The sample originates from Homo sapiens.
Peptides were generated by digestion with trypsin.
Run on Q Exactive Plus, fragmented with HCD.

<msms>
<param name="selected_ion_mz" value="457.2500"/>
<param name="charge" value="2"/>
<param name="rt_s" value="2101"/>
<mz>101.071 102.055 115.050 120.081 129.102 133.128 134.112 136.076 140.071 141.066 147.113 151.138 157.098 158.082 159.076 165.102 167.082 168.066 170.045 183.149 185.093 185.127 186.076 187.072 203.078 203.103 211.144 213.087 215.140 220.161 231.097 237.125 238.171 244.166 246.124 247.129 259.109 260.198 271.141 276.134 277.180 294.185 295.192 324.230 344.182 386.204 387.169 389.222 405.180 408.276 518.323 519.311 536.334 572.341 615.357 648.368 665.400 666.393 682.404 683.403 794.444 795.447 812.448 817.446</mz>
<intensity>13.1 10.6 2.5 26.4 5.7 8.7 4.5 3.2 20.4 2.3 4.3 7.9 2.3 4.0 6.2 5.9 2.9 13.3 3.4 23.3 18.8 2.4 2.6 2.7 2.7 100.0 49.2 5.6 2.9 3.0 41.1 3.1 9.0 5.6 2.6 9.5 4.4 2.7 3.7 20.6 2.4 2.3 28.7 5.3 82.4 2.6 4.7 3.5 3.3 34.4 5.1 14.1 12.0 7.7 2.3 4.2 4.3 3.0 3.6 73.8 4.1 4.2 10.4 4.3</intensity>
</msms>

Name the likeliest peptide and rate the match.
TEFQLGSK[Label:2H(4)]
Confidence: 99%

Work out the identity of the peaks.
immonium Q 101.07, immonium E 102.06, immonium F 120.08, y1-H2O 133.13, y1-NH3 134.11, y1 151.14, a2 203.10, b2-H2O 213.09, y2-H2O 220.16, b2 231.10, y2 238.17, internal FQ 276.13, y3-H2O 277.18, y3 295.19, internal QLGS 386.20, internal EFQ-H2O 387.17, internal FQL 389.22, internal EFQ 405.18, y4 408.28, y5-H2O 518.32, y5-NH3 519.31, y5 536.33, y6 683.40, y7 812.45

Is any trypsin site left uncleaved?
No site was missed.